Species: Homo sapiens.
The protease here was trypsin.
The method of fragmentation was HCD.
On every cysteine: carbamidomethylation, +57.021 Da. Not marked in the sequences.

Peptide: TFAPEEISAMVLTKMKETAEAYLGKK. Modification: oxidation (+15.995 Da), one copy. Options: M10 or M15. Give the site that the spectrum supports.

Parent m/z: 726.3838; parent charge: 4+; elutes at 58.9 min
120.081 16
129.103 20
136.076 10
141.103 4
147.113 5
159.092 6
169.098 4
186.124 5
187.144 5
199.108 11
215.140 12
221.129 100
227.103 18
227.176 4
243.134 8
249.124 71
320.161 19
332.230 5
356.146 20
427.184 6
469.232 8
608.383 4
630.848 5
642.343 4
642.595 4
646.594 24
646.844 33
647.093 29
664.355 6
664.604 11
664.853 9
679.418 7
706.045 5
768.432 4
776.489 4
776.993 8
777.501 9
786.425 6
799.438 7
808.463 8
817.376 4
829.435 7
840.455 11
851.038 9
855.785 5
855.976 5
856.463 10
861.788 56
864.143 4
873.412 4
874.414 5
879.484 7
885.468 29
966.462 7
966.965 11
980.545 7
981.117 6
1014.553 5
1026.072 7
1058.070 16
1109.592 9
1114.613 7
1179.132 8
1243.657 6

The peptide is TFAPEEISAM(ox)VLTKMKETAEAYLGKK; the site is M10. On the basis of y(14)^2 at 799.438 and y(15)^2 at 855.976, the site that fits is M10, not M15.

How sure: almost certain
Fragment annotation: F immonium 120.08, y(1)-18 129.10, Y immonium 136.08, int(AP-28) 141.10, y(1) 147.11, int(AP) 169.10, int(GK) 186.12, int(LT-28) 187.14, int(PE-28) 199.11, int(LT) 215.14, a(2) 221.13, int(PE) 227.10, int(EI) 243.13, b(2) 249.12, b(3) 320.16, y(3) 332.23, int(PEE) 356.15, int(APEE) 427.18, int(PEEI) 469.23, y(5) 608.38, y(23)^4 646.59, y(23)^4+i 646.84, y(23)^4+2i 647.09, y(24)^4 664.36, y(24)^4+i 664.60, y(24)^4+2i 664.85, y(6) 679.42, y(21)^3 786.43, y(14)^2 799.44, y(7) 808.46, y(22)^3 829.44, y(15)^2 855.98, y(23)^3 861.79, y(24)^3 885.47, y(9) 980.55, y(18)^2 1014.55, y(19)-64^2 1026.07, y(19)^2 1058.07, y(10) 1109.59, y(20)^2 1114.61, y(21)^2 1179.13, y(22)^2 1243.66